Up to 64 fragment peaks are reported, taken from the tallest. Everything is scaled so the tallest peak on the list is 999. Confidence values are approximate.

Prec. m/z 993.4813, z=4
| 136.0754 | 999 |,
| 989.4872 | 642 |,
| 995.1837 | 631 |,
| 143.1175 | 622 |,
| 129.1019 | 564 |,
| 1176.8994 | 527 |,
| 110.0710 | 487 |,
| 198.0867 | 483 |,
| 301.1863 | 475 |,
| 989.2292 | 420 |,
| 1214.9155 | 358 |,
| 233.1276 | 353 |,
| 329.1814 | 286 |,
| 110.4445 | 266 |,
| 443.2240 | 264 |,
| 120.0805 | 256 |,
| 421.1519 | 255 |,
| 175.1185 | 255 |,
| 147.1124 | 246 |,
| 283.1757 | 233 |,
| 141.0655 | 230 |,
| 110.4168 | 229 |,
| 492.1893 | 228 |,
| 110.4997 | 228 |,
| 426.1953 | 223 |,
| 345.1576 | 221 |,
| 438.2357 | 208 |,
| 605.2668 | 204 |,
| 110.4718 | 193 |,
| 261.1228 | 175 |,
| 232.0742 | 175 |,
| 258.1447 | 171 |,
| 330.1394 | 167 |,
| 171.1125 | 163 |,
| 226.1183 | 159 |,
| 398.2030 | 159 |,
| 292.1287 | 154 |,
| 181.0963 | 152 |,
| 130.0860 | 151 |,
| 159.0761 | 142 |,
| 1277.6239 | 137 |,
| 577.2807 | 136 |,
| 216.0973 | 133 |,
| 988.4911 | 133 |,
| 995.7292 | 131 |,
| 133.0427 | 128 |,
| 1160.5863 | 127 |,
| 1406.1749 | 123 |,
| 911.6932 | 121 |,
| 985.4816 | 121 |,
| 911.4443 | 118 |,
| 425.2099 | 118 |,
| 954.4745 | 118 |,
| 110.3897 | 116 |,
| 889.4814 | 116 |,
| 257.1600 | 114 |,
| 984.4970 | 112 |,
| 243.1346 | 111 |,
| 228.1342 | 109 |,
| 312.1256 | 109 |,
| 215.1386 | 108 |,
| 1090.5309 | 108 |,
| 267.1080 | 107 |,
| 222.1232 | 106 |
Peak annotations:
Y immonium: 136.0754
precursor-17^4 13C: 989.4872
y1-18: 129.1019
y29^3: 1176.8994
H immonium: 110.0710
b3-18: 198.0867
a4: 301.1863
precursor-17^4: 989.2292
y30^3: 1214.9155
b4: 329.1814
b5: 443.2240
F immonium: 120.0805
int PYC[Carbamidomethyl]: 421.1519
y1: 147.1124
b2-18: 141.0655
int PYC[Carbamidomethyl]A: 492.1893
b5-17: 426.1953
int C[Carbamidomethyl]AL: 345.1576
y3: 438.2357
y2-17: 258.1447
int AYG: 292.1287
y1-17: 130.0860
b2: 159.0761
b3: 216.0973
C(cam) immonium: 133.0427
y23^2: 1406.1749
b5-18: 425.2099
y2-18: 257.1600
Putative peptide: GTGINPYC[Carbamidomethyl]ALIEEAYGLDKIEFLQSHENQEIYQK - 0.60
Observed mass: 3969.896 Da

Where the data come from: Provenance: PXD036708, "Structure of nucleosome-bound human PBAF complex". Sampled organism(s): Homo sapiens. The sample: strain: Expi293F; material: purified recombinant PBAF complex bound to acetylated nucleosome; treatment: DSS cross-linking with ADP-BeF3. Protein digestion was performed with trypsin. The peptide ions were fragmented by HCD; the mass spectrometer was Q Exactive.